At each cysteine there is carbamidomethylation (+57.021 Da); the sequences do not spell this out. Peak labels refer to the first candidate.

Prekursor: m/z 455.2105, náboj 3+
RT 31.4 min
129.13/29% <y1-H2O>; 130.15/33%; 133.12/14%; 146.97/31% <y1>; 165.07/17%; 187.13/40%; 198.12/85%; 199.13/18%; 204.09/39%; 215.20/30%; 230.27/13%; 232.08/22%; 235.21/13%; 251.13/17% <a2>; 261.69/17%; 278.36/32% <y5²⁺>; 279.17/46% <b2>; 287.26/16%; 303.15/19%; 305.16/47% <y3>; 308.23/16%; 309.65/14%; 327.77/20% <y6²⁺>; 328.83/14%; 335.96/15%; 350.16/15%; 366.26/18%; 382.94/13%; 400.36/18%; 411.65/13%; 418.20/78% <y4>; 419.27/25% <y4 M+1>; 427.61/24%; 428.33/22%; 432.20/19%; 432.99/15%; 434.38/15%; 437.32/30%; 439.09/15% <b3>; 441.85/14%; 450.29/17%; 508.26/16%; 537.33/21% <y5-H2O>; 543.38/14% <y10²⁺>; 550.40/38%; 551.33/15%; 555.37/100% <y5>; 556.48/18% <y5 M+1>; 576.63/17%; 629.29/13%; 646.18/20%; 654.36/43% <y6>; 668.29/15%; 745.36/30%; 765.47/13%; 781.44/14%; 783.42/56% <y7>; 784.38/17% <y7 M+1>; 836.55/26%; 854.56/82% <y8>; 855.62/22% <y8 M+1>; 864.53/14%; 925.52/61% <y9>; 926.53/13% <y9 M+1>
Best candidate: MM[+15.9949]CAAEVHLGTK 0.70; M[+15.9949]MCAAEVHLGTK 0.30

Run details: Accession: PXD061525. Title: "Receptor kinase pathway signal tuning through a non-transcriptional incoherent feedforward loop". Organism: Arabidopsis thaliana. Conditions of this sample: treatment: CLE45 peptide; material: roots; dose: 20 nM; time: 3 h treatment; extract: anti-GFP immunoprecipitate, gel lane 15-250 kDa. Proteins were digested with trypsin. Source instrument: Orbitrap Fusion. Fragment masses are of low resolution, good to about 0.5 m/z.